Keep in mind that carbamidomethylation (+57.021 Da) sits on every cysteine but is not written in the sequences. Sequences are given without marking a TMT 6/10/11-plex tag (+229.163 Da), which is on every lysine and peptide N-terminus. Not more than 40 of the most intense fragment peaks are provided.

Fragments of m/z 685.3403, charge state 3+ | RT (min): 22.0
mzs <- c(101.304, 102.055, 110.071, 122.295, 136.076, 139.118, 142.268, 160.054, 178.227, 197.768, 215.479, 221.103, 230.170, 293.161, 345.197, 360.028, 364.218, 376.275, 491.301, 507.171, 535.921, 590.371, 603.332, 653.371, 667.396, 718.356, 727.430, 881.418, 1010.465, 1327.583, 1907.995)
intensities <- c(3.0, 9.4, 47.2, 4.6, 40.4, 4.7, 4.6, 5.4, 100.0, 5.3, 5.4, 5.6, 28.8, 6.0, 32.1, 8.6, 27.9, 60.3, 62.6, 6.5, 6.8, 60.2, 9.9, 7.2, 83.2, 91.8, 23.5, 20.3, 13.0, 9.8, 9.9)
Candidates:
1. GTNTDYESTEHVDK (99%)
Modified residues: only the fixed ones
Elemental formula: C81[13C]8H138N20[15N]2O33
Mass error: -0.7 ppm
Share of listed intensity explained: 63%
Bond coverage: 8 of 13
Source protein: Heat shock 70 kDa protein 4L (Hspa4l, F7F2F3)
Residues: 36-49
Neutral mass: 2052.999 Da
Annotated peaks: imm E = 102.055, imm H = 110.071, imm Y = 136.076, cleaved tag = 230.170, y4 2+ = 364.218, y1 = 376.275, y2 = 491.301, y3 = 590.371, b4 = 603.332, b5 = 718.356, y4 = 727.430, b6 = 881.418, b7 = 1010.465, b10 = 1327.583

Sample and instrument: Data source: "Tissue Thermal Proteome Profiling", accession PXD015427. Organism(s): Rattus norvegicus. Heated tissue or blood lysates processed with modified SP3, trypsin digestion, TMT10 labelling; shotgun LC-MS/MS on Q Exactive and Orbitrap Fusion Lumos. Proteins were cut into peptides with trypsin. Fragmented by HCD.